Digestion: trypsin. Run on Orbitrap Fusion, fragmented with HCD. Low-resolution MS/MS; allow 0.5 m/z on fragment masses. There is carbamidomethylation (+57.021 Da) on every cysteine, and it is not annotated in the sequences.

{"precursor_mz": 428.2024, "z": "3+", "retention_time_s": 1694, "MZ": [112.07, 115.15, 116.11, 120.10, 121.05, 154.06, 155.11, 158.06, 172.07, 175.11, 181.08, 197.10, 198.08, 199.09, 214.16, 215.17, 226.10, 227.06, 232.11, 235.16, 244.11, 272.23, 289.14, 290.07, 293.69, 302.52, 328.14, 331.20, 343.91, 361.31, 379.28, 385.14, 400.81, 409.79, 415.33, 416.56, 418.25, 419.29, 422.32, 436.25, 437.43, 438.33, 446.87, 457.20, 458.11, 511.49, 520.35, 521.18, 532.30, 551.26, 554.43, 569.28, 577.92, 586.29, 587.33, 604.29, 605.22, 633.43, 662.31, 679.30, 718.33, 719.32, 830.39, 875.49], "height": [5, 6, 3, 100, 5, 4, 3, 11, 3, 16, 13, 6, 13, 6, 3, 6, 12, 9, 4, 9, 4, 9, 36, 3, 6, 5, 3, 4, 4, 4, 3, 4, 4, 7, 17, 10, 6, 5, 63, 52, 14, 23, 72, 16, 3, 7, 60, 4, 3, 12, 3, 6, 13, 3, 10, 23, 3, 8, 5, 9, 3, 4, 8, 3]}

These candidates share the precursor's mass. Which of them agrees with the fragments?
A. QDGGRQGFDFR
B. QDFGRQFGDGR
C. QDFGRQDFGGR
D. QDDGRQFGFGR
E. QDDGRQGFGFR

C
Matching b and y ions: 7 for A, 13 for B, 15 for C, 10 for D and 7 for E.

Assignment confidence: almost certain
Fragment annotation: 120.10 is Imm-F, 158.06 is y1-NH3, 175.11 is y1, 214.16 is y2-H2O, 226.10 is b2-H2O, 232.11 is y2, 244.11 is b2, 272.23 is y3-NH3, 289.14 is y3, 415.33 is b7-H2O(2+), 422.32 is p-H2O(3+), 436.25 is y4, 437.43 is y4+i, 446.87 is y8(2+), 520.35 is y9(2+), 551.26 is y5, 577.92 is y10(2+), 586.29 is b5-H2O, 604.29 is b5, 605.22 is b5+i, 662.31 is y6-NH3, 679.30 is y6